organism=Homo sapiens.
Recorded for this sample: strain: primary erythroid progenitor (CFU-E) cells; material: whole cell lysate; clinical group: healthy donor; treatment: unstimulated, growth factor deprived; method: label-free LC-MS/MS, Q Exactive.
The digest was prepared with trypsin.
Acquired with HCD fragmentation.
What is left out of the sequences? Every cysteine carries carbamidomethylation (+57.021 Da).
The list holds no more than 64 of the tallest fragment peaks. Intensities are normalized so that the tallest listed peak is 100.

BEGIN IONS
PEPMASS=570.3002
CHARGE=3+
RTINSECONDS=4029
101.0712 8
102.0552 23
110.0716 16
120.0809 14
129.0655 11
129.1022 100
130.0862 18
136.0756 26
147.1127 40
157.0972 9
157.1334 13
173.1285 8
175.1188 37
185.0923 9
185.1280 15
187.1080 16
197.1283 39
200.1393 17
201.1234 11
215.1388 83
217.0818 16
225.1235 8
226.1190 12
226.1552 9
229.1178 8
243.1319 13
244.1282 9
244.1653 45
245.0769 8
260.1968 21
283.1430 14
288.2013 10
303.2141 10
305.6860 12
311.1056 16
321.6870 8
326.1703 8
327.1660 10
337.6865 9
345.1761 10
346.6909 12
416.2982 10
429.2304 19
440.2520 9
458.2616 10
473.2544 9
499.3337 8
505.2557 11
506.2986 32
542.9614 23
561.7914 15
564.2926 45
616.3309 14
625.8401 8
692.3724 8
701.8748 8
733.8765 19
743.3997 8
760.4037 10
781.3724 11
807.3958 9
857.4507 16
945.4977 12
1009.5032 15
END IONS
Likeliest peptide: EITDKITTDEM[Oxidation]IKR
Estimated probability: 99%
Not ruled out: none found
Formula: C71H125N19O27S
Calculated monoisotopic mass: 1707.8713 Da
Matched intensity: 39%
Bond coverage: 9 of 13
Source protein: Sister chromatid cohesion protein PDS5 homolog A (PDS5A, Q29RF7)
Protein positions: 31-44
Protein's organism: Homo sapiens
Neutral mass: 1707.879 Da
Order taken from the database: E1-I2, T3-D4, E10-M11
Ion assignments: 215.14 a2 | 564.29 parent-H2O+++ | 175.12 y1 | 102.06 a1 | 733.88 y12++ | 200.14 y3-NH3++ | 1009.50 y8 | 561.79 y9++ | 243.13 b2 | 346.69 y5++ | 945.50 y8-CH4SO | 505.26 y8++ | 416.30 y3 | 303.21 y2 | 345.18 TDK internal | 458.26 ITDK internal | 327.17 TDK-H2O internal | 473.25 y8-CH4SO++ | 337.69 y5-H2O++ | 807.40 y6 | 625.84 y10++ | 499.33 y4-CH4SO | 326.17 b3-H2O | 692.37 y5 | 225.12 b2-H2O | 701.87 y12-CH4SO++ | 743.40 y6-CH4SO